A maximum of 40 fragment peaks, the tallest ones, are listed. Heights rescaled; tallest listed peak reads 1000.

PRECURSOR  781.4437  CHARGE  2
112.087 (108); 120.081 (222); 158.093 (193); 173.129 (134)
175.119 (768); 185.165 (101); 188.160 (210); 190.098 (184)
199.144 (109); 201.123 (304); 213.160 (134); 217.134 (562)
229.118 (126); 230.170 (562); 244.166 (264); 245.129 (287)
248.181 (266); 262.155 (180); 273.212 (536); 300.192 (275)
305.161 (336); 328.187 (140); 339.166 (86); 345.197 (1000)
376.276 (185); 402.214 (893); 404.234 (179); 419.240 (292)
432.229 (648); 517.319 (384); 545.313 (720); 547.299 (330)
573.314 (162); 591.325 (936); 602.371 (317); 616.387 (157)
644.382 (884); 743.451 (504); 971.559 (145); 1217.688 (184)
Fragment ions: 175.119 y1; 419.240 y3; 591.325 y5; 1217.688 y11; 345.197 b1; 432.229 b2; 545.313 b3; 644.382 b4; 743.451 b5; 971.559 b7; 158.093 y1-17; 305.161 y2-17; 402.214 y3-17; 573.314 y5-18; 404.234 a2; 517.319 a3; 616.387 a4; 173.129 internal-SI-28; 185.165 internal-IV-28; 199.144 internal-VV; 201.123 internal-SI; 213.160 internal-IV; 217.134 internal-PF-28; 229.118 internal-ID; 245.129 internal-PF; 300.192 internal-SIV; 328.187 internal-VID; 112.087 R-17 immonium; 120.081 F immonium; 230.170 whole tag
Assignment: (tmt)-N(deam)SIVVIDATPFR (prob. 99%)
Mods: a TMT 6/10/11-plex tag on the N-terminus and deamidation on N1
Monoisotopic mass: 1560.8714 Da
Mass error: +0.9 ppm
Intensity explained: 82%
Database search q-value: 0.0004
Precursor neutral mass: 1560.873 Da

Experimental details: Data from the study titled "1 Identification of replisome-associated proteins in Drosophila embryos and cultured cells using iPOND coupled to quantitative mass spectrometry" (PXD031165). Species of origin: Drosophila melanogaster. The sample: material: whole embryos; time: 3-5 h after egg laying (post-MZT); extract: iPOND streptavidin pull-down of EdU-labelled nascent chromatin; multiplexed conditions: EdU pulse and thymidine chase replicates. The protease here was trypsin. Acquired with HCD fragmentation.